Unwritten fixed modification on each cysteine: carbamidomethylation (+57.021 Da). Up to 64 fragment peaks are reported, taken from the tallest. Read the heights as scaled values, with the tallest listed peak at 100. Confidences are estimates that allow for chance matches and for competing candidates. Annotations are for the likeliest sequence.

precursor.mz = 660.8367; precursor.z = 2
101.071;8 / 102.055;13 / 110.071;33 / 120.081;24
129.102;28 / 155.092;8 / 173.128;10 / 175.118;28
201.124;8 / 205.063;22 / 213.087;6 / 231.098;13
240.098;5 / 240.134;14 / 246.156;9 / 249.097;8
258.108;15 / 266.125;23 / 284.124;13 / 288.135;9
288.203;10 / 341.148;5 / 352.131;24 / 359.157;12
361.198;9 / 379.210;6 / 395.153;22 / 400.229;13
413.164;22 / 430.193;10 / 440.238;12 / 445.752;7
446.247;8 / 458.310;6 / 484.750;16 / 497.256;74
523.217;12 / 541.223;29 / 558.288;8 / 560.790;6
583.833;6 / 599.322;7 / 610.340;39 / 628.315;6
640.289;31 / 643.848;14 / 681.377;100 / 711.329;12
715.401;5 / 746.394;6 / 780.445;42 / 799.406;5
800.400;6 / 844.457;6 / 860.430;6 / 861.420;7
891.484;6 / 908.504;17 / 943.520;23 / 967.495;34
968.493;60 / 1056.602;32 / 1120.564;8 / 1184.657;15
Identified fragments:
681.38 → y7
497.26 → y5
780.45 → y8
610.34 → y6
110.07 → immonium H
640.29 → b6
541.22 → b5
175.12 → y1
266.13 → int(GHA)
413.16 → b4
395.15 → b4-H2O
908.50 → y9
258.11 → int(EQ)
284.12 → b3
231.10 → int(TE)
102.06 → immonium E
711.33 → b7
440.24 → y4
523.22 → b5-H2O
359.16 → int(TEQ)
430.19 → int(ATEQ)
246.16 → y2
446.25 → y9-NH3^2
101.07 → immonium Q
891.48 → y9-NH3
560.79 → y11-H2O^2
213.09 → int(TE-H2O)
240.10 → int(EQ-H2O)
Best match: (-17.03)-QATEQVAIGGHAR (99%)
Formula: C55H89N19O19
Precursor error: +0.5 ppm
Organism: Marchantia polymorpha
Measured neutral mass: 1319.659 Da

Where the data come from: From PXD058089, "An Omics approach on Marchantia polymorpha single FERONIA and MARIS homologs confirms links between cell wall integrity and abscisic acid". Sample origin: Marchantia polymorpha. The sample: run type: fraction series; material: thallus with rhizoids; pooled conditions: Tak-1, Tak-2, Mpfer-1, Mpmri-1; extract: strong cation exchange fractionation; fraction: SCX fraction 8. Digestion enzyme: trypsin. Spectra were acquired by HCD fragmentation; the instrument was Q Exactive Plus.